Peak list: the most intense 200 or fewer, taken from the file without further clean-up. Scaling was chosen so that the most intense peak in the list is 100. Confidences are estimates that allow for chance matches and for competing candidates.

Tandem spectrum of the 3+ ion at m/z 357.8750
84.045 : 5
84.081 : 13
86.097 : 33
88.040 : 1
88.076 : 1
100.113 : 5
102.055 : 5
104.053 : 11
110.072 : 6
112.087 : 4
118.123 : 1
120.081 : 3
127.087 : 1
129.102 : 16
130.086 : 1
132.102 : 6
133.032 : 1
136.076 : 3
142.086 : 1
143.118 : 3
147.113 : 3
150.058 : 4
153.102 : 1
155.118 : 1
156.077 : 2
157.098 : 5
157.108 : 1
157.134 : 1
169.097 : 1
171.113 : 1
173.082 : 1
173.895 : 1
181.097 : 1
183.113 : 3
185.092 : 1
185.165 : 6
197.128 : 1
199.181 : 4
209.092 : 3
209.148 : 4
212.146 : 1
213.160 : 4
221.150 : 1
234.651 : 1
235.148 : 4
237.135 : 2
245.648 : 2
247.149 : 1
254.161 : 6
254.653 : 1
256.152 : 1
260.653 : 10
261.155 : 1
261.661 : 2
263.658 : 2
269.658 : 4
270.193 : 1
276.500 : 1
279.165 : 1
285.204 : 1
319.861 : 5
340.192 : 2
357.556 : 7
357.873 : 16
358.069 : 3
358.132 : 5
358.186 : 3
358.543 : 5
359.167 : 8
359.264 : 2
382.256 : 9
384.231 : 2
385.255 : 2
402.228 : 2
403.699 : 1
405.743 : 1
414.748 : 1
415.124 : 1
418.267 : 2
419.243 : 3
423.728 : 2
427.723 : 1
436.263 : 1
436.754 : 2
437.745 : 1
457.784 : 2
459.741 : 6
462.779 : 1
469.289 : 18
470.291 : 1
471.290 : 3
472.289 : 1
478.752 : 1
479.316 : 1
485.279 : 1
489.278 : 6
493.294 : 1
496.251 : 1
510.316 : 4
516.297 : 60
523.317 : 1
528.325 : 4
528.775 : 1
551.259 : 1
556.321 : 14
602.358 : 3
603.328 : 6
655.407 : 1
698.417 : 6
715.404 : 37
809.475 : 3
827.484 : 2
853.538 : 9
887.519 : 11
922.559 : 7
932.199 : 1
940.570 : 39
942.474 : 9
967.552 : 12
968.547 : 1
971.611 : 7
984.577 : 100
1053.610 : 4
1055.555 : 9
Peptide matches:
- SPRKSPRLM (almost certain)
Modified residues: none; Calculated monoisotopic mass: 1070.6019 Da; Bonds covered: 7 of 8; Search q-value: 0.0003; From protein: PHD finger protein 3 (PHF3, Q92576); Protein positions: 125-133; Observed mass: 1070.603 Da; Order not fixed by the main ion series: R3-K4
Annotated peaks: imm. K-17 84.081; imm. L/I 86.097; imm. M 104.053; imm. R-17 112.087; y_1 150.058; a_2 157.098; b_2 185.092; b_4(2+) 235.148; internal-PR 254.161; b_5-18(2+) 269.658; internal-RL 270.193; internal-RK 285.204; prec(3+) 357.873; internal-PRK 382.256; y_3 419.243; b_4 469.289; b_4 M+1 470.291; y_4 516.297; a_5 528.325; b_5 556.321; y_5 603.328; b_7 809.475; y_7 887.519; b_8 922.559; y_8-17 967.552; y_8-17 M+1 968.547; y_8 984.577

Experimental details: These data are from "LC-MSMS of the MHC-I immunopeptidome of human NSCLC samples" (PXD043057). Species sampled: Homo sapiens. Recorded for this sample: material: lung tumor tissue; clinical group: non-small cell lung carcinoma; extract: MHC class I immunoprecipitation (W6/32), eluted peptides. The analysis was done without digesting the sample with a protease. The peptides were measured on orbitrap.